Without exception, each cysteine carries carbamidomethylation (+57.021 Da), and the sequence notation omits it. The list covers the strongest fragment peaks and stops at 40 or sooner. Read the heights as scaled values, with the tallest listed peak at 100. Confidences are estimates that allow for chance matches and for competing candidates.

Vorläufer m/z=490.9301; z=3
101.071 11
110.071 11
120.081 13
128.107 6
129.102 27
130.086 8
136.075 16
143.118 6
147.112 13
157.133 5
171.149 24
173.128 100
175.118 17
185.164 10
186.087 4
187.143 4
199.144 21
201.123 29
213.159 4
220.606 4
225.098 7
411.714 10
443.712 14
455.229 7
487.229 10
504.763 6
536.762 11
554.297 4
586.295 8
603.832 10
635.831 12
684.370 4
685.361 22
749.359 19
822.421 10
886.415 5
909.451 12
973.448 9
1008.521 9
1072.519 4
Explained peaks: imm(Q) = 101.071 | imm(H) = 110.071 | int(VV-CO) = 171.149 | a2+ = 173.128 | y1+ = 175.118 | int(VV) = 199.144 | b2+ = 201.123 | int(SH) = 225.098 | y7-CH4SO++ = 411.714 | y7++ = 443.712 | y8-CH4SO++ = 455.229 | y8++ = 487.229 | y9-CH4SO++ = 504.763 | y9++ = 536.762 | y10-CH4SO++ = 554.297 | y10++ = 586.295 | y11-CH4SO++ = 603.832 | y11++ = 635.831 | y12++ = 685.361 | y6+ = 749.359 | y7-CH4SO+ = 822.421 | y7+ = 886.415 | y8-CH4SO+ = 909.451 | y8+ = 973.448 | y9-CH4SO+ = 1008.521 | y9+ = 1072.519
Candidate peptides:
1. TVVVVSHGLEQM(ox)R [99%]
Precursor error: +1.6 ppm
Intensity explained: 76%
Observed mass: 1469.768 Da
Stretches of unproven order: G8-M12

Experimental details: Conditions of this sample: organism: Homo sapiens; material: ancient dental calculus; protein fraction: insoluble (GuHCl). Proteolysis was carried out with trypsin.